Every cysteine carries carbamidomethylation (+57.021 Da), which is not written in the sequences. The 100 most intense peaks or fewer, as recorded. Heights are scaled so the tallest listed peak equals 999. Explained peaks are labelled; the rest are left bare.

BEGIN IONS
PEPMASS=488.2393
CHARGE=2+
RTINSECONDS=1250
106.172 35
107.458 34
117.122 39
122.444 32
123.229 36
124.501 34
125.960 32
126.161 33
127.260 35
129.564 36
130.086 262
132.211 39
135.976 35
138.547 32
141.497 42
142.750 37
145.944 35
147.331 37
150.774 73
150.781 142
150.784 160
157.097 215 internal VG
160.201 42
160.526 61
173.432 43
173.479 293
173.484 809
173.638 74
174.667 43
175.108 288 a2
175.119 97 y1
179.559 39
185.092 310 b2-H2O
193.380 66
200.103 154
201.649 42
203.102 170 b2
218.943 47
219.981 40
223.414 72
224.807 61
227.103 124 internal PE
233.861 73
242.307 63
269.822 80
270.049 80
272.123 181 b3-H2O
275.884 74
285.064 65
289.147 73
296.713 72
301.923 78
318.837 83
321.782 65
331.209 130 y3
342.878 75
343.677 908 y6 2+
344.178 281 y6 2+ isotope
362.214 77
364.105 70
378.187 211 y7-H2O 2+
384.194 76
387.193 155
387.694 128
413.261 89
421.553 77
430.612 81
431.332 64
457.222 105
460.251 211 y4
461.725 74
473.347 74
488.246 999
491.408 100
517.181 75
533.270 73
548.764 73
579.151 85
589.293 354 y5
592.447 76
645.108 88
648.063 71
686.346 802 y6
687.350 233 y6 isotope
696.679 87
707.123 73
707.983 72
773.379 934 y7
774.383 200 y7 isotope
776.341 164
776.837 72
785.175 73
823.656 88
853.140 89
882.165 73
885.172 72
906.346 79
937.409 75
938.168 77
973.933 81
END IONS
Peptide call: TTSPEEVGR (very strong, 99%)
Modified residues: none
Mass error: -2.9 ppm
Explained intensity: 42%
Cleavages seen: 6 of 8
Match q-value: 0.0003
Observed mass: 974.464 Da

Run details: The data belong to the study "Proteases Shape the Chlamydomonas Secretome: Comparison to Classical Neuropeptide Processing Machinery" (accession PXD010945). The sample analysed here came from Chlamydomonas reinhardtii. Recorded for this sample: material: soluble secretome of mating gametes; extract: SDS-PAGE gel slice, tryptic digest. Enzyme: trypsin. Spectra from Orbitrap Fusion, fragmentation method HCD.